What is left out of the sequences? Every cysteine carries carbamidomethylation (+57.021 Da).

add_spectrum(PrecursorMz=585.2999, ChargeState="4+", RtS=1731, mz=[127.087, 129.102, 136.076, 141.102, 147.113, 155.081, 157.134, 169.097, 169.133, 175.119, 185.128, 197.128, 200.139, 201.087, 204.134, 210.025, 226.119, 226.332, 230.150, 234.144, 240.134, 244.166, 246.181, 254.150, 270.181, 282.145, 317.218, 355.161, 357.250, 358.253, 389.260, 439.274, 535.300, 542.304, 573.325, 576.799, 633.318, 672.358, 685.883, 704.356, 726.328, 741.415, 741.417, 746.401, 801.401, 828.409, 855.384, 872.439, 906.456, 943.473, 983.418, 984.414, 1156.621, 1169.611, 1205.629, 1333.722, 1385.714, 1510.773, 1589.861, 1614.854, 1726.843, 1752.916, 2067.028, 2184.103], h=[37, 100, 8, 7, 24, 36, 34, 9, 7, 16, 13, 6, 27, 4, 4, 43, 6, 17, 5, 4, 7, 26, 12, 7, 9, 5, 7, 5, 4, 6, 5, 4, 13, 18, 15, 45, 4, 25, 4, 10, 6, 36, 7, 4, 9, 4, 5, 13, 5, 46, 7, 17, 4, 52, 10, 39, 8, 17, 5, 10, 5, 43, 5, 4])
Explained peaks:
| m/z | ion |
|---|---|
| 147.113 | y1 |
| 246.181 | y2 |
| 573.325 | y5 |
| 741.415 | y7 |
| 535.300 | y10++ |
| 1156.621 | y11 |
| 1510.773 | y14 |
| 1726.843 | y16 |
| 2184.103 | y20 |
| 155.081 | b2 |
| 254.150 | b3 |
| 828.409 | b8 |
| 129.102 | y1-H2O |
| 2067.028 | y19-H2O |
| 127.087 | a2 |
| 355.161 | int. EPQ |
First choice: GPVETKSEPQESEAKPAPTEVK
Estimated probability: 90%
Molecular formula: C100H164N26O38
Share of listed intensity explained: 32%
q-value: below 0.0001
Neutral mass: 2337.170 Da

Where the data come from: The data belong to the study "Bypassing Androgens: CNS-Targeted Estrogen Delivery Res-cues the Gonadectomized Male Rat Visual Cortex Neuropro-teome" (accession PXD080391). The sample was taken from Rattus norvegicus. Sample conditions: strain: Brown Norway; material: visual cortex. Digest: trypsin. Acquired on Orbitrap Exploris 480.